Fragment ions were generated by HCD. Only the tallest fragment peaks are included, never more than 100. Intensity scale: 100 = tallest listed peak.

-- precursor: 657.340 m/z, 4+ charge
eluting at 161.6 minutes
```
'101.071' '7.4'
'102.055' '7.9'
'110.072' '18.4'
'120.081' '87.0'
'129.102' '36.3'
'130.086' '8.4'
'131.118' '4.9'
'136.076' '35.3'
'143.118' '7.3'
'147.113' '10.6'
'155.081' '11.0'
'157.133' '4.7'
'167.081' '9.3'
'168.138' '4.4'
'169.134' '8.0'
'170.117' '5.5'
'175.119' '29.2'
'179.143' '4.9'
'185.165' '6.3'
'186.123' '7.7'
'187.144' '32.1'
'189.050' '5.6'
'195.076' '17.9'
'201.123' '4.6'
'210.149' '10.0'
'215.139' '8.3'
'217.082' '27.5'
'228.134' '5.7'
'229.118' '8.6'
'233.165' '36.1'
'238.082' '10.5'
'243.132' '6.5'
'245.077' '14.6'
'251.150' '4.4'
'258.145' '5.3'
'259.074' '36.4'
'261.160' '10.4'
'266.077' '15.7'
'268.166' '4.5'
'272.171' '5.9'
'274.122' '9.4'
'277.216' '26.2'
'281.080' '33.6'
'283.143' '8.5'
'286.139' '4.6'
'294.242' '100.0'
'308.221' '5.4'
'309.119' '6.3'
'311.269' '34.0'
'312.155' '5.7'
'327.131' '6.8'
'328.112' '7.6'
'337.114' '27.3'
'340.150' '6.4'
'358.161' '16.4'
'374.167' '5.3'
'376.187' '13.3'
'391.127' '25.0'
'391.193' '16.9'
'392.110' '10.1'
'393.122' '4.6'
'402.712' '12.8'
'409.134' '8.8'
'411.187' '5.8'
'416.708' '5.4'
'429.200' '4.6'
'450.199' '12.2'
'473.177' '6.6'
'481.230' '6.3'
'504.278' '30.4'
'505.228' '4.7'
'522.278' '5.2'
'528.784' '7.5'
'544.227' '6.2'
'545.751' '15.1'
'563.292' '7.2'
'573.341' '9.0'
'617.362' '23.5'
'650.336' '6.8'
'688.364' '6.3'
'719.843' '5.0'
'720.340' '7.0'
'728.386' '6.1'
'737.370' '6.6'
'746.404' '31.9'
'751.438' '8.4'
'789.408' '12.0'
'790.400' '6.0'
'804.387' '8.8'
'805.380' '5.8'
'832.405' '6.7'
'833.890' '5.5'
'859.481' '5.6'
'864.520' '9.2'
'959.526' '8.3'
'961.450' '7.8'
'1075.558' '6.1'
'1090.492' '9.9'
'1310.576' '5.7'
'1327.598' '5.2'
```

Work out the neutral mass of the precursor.
2625.331 Da, which is the difference m/z − 1.00728 multiplied by 4.

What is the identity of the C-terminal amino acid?
Arginine, i.e. R.

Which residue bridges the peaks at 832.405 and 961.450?
The gap is 129.045, which matches glutamate (E), residue mass 129.043.

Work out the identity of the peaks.
120.081 [F immonium], 136.076 [Y immonium], 746.404 [y6], 504.278 [y4], 175.119 [y1], 617.362 [y5], 110.072 [H immonium], 391.193 [y3], 545.751 [b8^2], 1090.492 [b8], 229.118 [b5^3], 102.055 [E immonium], 961.450 [b7], 720.340 [b11^2 isotope], 832.405 [b6], 481.230 [b7^2], 1075.558 [y9], 728.386 [y6-H2O], 1310.576 [b10], 859.481 [y7], 833.890 [b13^2], 416.708 [b6^2], 374.167 [y3-NH3], 522.278 [b4], 719.843 [b11^2], 251.150 [b2]

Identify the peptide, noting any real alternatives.
HLRDYFEEYGKIDTIEIITDR
Chance of being right: 90%
Other contenders: none

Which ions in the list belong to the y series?
y1, y3, y4, y5, y6, y7 and y9.

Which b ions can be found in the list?
b2, b4, b5, b6, b7, b8, b10, b11 and b13.